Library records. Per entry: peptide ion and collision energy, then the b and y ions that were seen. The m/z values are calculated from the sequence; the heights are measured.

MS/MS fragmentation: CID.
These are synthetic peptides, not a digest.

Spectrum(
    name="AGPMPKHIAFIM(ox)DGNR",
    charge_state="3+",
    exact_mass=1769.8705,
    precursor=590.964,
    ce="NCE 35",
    ions={175.119: (1, "y1+"), 226.119: (13, "b3+"), 231.109: (4, "y4++"), 289.162: (3, "y2+"), 304.626: (4, "y5++"), 346.183: (31, "y3+"), 357.159: (10, "b4+"), 360.187: (10, "b7++"), 361.169: (17, "y6++"), 416.729: (48, "b8++"), 434.703: (33, "y7++"), 452.247: (100, "b9++"), 454.212: (4, "b5+"), 461.210: (49, "y4+"), 470.221: (8, "y8++"), 525.781: (72, "b10++"), 526.763: (44, "y9++"), 582.307: (93, "b6+"), 582.323: (93, "b11++"), 595.293: (2, "y10++"), 608.246: (91, "y5+"), 655.841: (29, "b12++"), 659.340: (5, "y11++"), 707.867: (93, "y12++"), 713.354: (44, "b13++"), 719.366: (26, "b7+"), 721.330: (59, "y6+"), 741.865: (4, "b14++"), 773.387: (10, "y13++"), 798.887: (6, "b15++"), 821.913: (16, "y14++"), 832.450: (15, "b8+"), 850.424: (5, "y15++"), 868.398: (96, "y7+"), 903.487: (22, "b9+"), 939.435: (50, "y8+"), 1050.555: (10, "b10+"), 1052.519: (5, "y9+"), 1163.639: (3, "b11+"), 1189.578: (1, "y10+")}
)

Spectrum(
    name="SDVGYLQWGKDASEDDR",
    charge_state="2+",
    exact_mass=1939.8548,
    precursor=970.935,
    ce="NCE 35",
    ions={290.146: (8, "y2+"), 302.135: (1, "b3+"), 359.156: (1, "b4+"), 405.173: (5, "y3+"), 468.207: (1, "y8++"), 496.718: (1, "y9++"), 522.219: (7, "b5+"), 534.215: (2, "y4+"), 567.783: (1, "b10++"), 589.757: (2, "y10++"), 621.247: (8, "y5+"), 625.296: (1, "b11++"), 635.304: (5, "b6+"), 653.787: (2, "y11++"), 692.285: (27, "y6+"), 704.331: (1, "b13++"), 710.329: (7, "y12++"), 763.362: (6, "b7+"), 791.860: (9, "y13++"), 807.312: (23, "y7+"), 820.371: (17, "y14++"), 826.365: (13, "b15++"), 869.905: (100, "y15++"), 883.879: (8, "b16++"), 927.419: (11, "y16++"), 935.406: (20, "y8+"), 949.441: (29, "b8+"), 992.428: (43, "y9+"), 1006.463: (3, "b9+"), 1134.558: (5, "b10+"), 1178.507: (47, "y10+"), 1249.585: (18, "b11+"), 1306.566: (15, "y11+"), 1320.622: (4, "b12+"), 1407.654: (2, "b13+"), 1419.650: (13, "y12+"), 1536.697: (3, "b14+"), 1582.713: (1, "y13+"), 1639.735: (3, "y14+"), 1651.724: (21, "b15+"), 1738.803: (1, "y15+"), 1766.750: (12, "b16+")}
)

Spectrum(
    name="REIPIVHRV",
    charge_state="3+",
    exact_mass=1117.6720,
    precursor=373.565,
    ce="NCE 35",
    ions={118.086: (1, "y1+"), 137.597: (1, "y2++"), 200.121: (1, "b3++"), 206.127: (12, "y3++"), 248.648: (37, "b4++"), 255.661: (28, "y4++"), 274.187: (7, "y2+"), 286.151: (4, "b2+"), 305.190: (3, "b5++"), 312.203: (2, "y5++"), 360.729: (11, "y6++"), 399.235: (87, "b3+"), 411.246: (78, "y3+"), 417.271: (2, "y7++"), 423.253: (3, "b7++"), 496.288: (6, "b4+"), 501.304: (3, "b8++"), 510.315: (100, "y4+"), 609.372: (53, "b5+"), 623.399: (6, "y5+"), 708.440: (6, "b6+"), 720.452: (1, "y6+"), 833.536: (1, "y7+"), 845.499: (1, "b7+")}
)

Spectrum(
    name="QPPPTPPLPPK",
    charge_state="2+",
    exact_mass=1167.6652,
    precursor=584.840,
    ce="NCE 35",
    ions={226.119: (1, "b2+"), 244.166: (2, "y2+"), 276.181: (1, "y5++"), 323.171: (1, "b3+"), 341.218: (62, "y3+"), 375.231: (1, "y7++"), 420.224: (1, "b4+"), 454.302: (1, "y4+"), 472.284: (100, "y9++"), 520.811: (1, "y10++"), 521.272: (1, "b5+"), 551.355: (1, "y5+"), 618.325: (1, "b6+"), 648.408: (27, "y6+"), 749.456: (1, "y7+"), 828.461: (1, "b8+"), 846.508: (4, "y8+"), 925.514: (1, "b9+"), 943.561: (9, "y9+"), 1022.567: (1, "b10+"), 1040.614: (1, "y10+")}
)

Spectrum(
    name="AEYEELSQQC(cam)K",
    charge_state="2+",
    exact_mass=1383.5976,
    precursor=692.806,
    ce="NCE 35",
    ions={201.087: (2, "b2+"), 307.143: (15, "y2+"), 325.650: (1, "y5++"), 364.150: (6, "b3+"), 382.192: (2, "y6++"), 435.202: (24, "y3+"), 446.713: (1, "y7++"), 493.193: (14, "b4+"), 511.235: (4, "y8++"), 563.261: (29, "y4+"), 592.766: (52, "y9++"), 622.235: (18, "b5+"), 650.293: (100, "y5+"), 657.288: (9, "y10++"), 735.320: (43, "b6+"), 763.377: (39, "y6+"), 822.352: (18, "b7+"), 892.419: (28, "y7+"), 950.410: (25, "b8+"), 1021.462: (16, "y8+"), 1078.469: (16, "b9+"), 1184.525: (14, "y9+"), 1238.499: (23, "b10+"), 1313.568: (1, "y10+")}
)

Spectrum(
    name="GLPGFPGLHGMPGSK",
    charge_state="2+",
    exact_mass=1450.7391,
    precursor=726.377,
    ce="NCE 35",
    ions={234.145: (1, "y2+"), 268.166: (1, "b3+"), 291.166: (1, "y3+"), 325.187: (1, "b4+"), 357.174: (1, "y7++"), 388.219: (5, "y4+"), 413.716: (1, "y8++"), 442.226: (1, "y9++"), 467.251: (1, "b10++"), 472.255: (7, "b5+"), 490.753: (3, "y10++"), 519.260: (1, "y5+"), 564.287: (2, "y11++"), 569.308: (1, "b6+"), 576.281: (3, "y6+"), 581.297: (1, "b12++"), 592.798: (1, "y12++"), 609.808: (1, "b13++"), 626.330: (1, "b7+"), 641.324: (100, "y13++"), 697.866: (1, "y14++"), 713.340: (2, "y7+"), 739.414: (1, "b8+"), 826.424: (1, "y8+"), 876.473: (2, "b9+"), 883.445: (1, "y9+"), 933.494: (1, "b10+"), 980.498: (26, "y10+"), 1064.535: (6, "b11+"), 1127.567: (1, "y11+"), 1161.587: (1, "b12+"), 1184.588: (1, "y12+"), 1218.609: (1, "b13+"), 1281.641: (1, "y13+"), 1305.641: (1, "b14+")}
)

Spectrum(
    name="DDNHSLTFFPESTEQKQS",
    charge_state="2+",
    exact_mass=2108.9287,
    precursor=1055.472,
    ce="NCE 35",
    ions={345.104: (1, "b3+"), 362.203: (2, "y3+"), 482.163: (6, "b4+"), 490.262: (4, "y4+"), 517.243: (1, "y9++"), 539.235: (1, "b9++"), 569.195: (8, "b5+"), 619.305: (2, "y5+"), 652.283: (1, "b11++"), 664.312: (11, "y11++"), 682.279: (15, "b6+"), 720.352: (3, "y6+"), 746.323: (2, "b13++"), 771.378: (1, "y13++"), 783.327: (10, "b7+"), 807.384: (14, "y7+"), 810.844: (2, "b14++"), 814.894: (2, "y14++"), 883.423: (15, "y15++"), 930.395: (29, "b8+"), 936.427: (5, "y8+"), 938.921: (6, "b16++"), 940.445: (24, "y16++"), 997.958: (31, "y17++"), 1002.950: (53, "b17++"), 1033.480: (100, "y9+"), 1077.464: (58, "b9+"), 1174.516: (3, "b10+"), 1180.548: (46, "y10+"), 1303.559: (12, "b11+"), 1327.616: (17, "y11+"), 1390.591: (5, "b12+"), 1428.664: (25, "y12+"), 1491.639: (3, "b13+"), 1541.748: (9, "y13+"), 1620.681: (9, "b14+"), 1628.780: (13, "y14+"), 1748.740: (6, "b15+"), 1765.839: (1, "y15+"), 1876.835: (3, "b16+")}
)

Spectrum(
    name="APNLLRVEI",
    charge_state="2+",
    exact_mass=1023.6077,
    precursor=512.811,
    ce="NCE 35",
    ions={169.097: (5, "b2+"), 261.145: (3, "y2+"), 283.140: (6, "b3+"), 333.208: (2, "b6++"), 360.213: (5, "y3+"), 371.745: (1, "y6++"), 382.742: (3, "b7++"), 396.224: (24, "b4+"), 428.766: (7, "y7++"), 447.264: (73, "b8++"), 477.293: (100, "y8++"), 516.314: (1, "y4+"), 629.398: (70, "y5+"), 665.409: (16, "b6+"), 742.482: (17, "y6+"), 764.478: (22, "b7+"), 856.525: (27, "y7+"), 893.520: (22, "b8+"), 953.578: (1, "y8+")}
)

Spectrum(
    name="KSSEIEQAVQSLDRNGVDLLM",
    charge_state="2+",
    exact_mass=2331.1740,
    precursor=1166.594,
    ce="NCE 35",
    ions={376.226: (1, "y3+"), 432.209: (1, "b4+"), 491.253: (1, "y4+"), 545.293: (3, "b5+"), 573.303: (1, "y10++"), 590.322: (1, "y5+"), 594.299: (1, "b11++"), 647.343: (2, "y6+"), 674.336: (6, "b6+"), 708.354: (1, "b13++"), 730.382: (2, "y13++"), 761.386: (3, "y7+"), 786.405: (3, "b14++"), 802.394: (6, "b7+"), 843.426: (6, "b15++"), 871.937: (4, "b16++"), 873.431: (8, "b8+"), 894.451: (2, "y16++"), 917.487: (30, "y8+"), 921.471: (15, "b17++"), 972.500: (14, "b9+"), 978.985: (76, "b18++"), 1015.515: (3, "y18++"), 1032.514: (13, "y9+"), 1035.527: (37, "b19++"), 1092.069: (100, "b20++"), 1100.558: (17, "b10+"), 1102.547: (32, "y20++"), 1145.598: (10, "y10+"), 1187.590: (3, "b11+"), 1232.630: (22, "y11+"), 1300.674: (4, "b12+"), 1360.689: (12, "y12+"), 1415.701: (20, "b13+"), 1459.757: (13, "y13+"), 1530.794: (12, "y14+"), 1571.802: (9, "b14+"), 1658.853: (8, "y15+"), 1685.845: (5, "b15+"), 1742.867: (2, "b16+"), 1787.896: (7, "y16+"), 1841.935: (1, "b17+"), 1900.980: (3, "y17+"), 1956.962: (1, "b18+")}
)

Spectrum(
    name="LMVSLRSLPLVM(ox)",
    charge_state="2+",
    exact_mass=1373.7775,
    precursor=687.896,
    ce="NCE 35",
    ions={245.132: (1, "b2+"), 265.122: (7, "y2+"), 344.200: (1, "b3+"), 378.206: (1, "y3+"), 394.228: (1, "b7++"), 416.241: (1, "y7++"), 431.232: (1, "b4+"), 450.770: (1, "b8++"), 472.784: (1, "y8++"), 475.258: (81, "y4+"), 499.297: (1, "b9++"), 516.299: (1, "y9++"), 544.316: (1, "b5+"), 555.839: (4, "b10++"), 565.834: (2, "y10++"), 588.343: (2, "y5+"), 605.373: (10, "b11++"), 631.354: (1, "y11++"), 675.375: (2, "y6+"), 700.417: (4, "b6+"), 787.449: (3, "b7+"), 831.476: (4, "y7+"), 900.534: (100, "b8+"), 944.560: (1, "y8+"), 997.586: (2, "b9+"), 1031.592: (4, "y9+"), 1110.670: (11, "b10+"), 1130.660: (4, "y10+"), 1209.739: (24, "b11+"), 1261.701: (1, "y11+")}
)

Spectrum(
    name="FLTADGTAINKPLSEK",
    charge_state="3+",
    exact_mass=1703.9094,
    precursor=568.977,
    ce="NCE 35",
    ions={261.160: (14, "b2+"), 287.166: (1, "y5++"), 362.207: (3, "b3+"), 363.187: (1, "y3+"), 408.235: (1, "y7++"), 433.245: (1, "b4+"), 464.777: (1, "y8++"), 476.271: (25, "y4+"), 500.295: (1, "y9++"), 548.271: (3, "b5+"), 550.819: (2, "y10++"), 573.324: (1, "y5+"), 579.330: (5, "y11++"), 605.293: (1, "b6+"), 615.330: (1, "b12++"), 636.843: (11, "y12++"), 672.362: (16, "y13++"), 701.419: (1, "y6+"), 722.886: (100, "y14++"), 777.378: (1, "b8+"), 779.428: (5, "y15++"), 779.909: (5, "b15++"), 815.462: (1, "y7+"), 890.462: (1, "b9+"), 928.546: (1, "y8+"), 999.583: (1, "y9+"), 1004.505: (1, "b10+"), 1157.652: (1, "y11+")}
)